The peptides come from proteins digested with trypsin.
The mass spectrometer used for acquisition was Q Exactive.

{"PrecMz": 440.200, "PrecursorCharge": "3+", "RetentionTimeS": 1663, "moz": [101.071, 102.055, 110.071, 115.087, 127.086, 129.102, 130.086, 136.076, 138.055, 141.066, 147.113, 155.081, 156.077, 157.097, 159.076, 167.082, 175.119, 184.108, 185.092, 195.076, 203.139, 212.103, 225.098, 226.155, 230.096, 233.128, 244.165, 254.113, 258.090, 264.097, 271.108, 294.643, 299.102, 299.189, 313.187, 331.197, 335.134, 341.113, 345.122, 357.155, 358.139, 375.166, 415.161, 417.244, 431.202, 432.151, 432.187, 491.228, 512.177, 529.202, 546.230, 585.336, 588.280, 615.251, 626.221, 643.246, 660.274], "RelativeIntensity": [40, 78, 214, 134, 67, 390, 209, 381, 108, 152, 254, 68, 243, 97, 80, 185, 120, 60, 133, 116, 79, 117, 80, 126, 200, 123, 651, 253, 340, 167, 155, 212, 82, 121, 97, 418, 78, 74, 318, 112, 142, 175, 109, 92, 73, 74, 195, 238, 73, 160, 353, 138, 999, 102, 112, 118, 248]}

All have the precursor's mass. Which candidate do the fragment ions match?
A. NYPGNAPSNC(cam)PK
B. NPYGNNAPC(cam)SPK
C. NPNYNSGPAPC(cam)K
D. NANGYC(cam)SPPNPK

B - NPYGNNAPC(cam)SPK. Matched b and y ions stand at 5 for A, 11 for B, 2 for C and 3 for D.

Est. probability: 99%
Peak identities: y(5) (588.280) | y(2) (244.165) | y(3) (331.197) | y(1)-H2O (129.102) | immonium Y (136.076) | b(5) (546.230) | int PC(cam) (258.090) | int PC(cam)S (345.122) | y(1) (147.113) | b(6) (660.274) | y(4) (491.228) | y(5)²⁺ (294.643) | y(1)-NH3 (130.086) | int PC(cam)-CO (230.096) | b(4) (432.187) | int SP-H2O (167.082) | b(3) (375.166) | b(5)-NH3 (529.202) | b(3)-NH3 (358.139) | int SP (185.092) | y(2)-H2O (226.155) | b(6)-NH3 (643.246) | b(2) (212.103) | b(2)-NH3 (195.076) | b(3)-H2O (357.155) | b(4)-NH3 (415.161) | y(3)-H2O (313.187) | y(3)-H2O²⁺ (157.097) | int YGN (335.134) | a(2) (184.108)